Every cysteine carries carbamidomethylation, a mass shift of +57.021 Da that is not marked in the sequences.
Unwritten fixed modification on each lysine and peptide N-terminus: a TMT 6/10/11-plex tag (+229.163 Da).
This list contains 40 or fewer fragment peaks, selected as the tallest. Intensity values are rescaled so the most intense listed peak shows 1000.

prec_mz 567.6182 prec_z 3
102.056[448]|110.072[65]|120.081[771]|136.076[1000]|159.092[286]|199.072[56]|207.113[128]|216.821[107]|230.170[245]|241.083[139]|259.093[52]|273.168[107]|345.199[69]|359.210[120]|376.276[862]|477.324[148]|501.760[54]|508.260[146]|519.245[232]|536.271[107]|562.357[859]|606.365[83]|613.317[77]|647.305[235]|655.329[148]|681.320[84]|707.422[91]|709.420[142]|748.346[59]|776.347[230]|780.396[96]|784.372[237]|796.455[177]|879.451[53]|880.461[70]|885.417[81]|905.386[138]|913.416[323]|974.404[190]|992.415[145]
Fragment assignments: y1 +K at 376.28, y2 +W at 562.36, y3 +F at 709.42, y4 +S at 796.46, b1 +E at 359.21, b2 +C at 519.25, b3 +Q at 647.31, b4 +E at 776.35, b5 +E at 905.39, b6 +S at 992.42, y2-NH3++ at 273.17, b6-H2O at 974.40, a4 at 748.35, internal EE-H2O at 241.08, internal EE at 259.09, immonium E at 102.06, immonium F at 120.08, immonium W at 159.09, intact tag at 230.17
Match: ECQEESFWK (confident, 99%)
Precursor mass error: +2.7 ppm
Intensity explained: 63%
Precursor neutral mass: 1699.833 Da
Stretches of unproven order: none

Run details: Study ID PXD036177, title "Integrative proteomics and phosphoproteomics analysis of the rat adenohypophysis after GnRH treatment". The specimen is from Rattus norvegicus. Conditions of this sample: material: adenohypophysis; multiplexed conditions: negative control and GnRH (gonadorelin) treated. The protease here was trypsin. How were the spectra acquired? On Q Exactive HF, using HCD.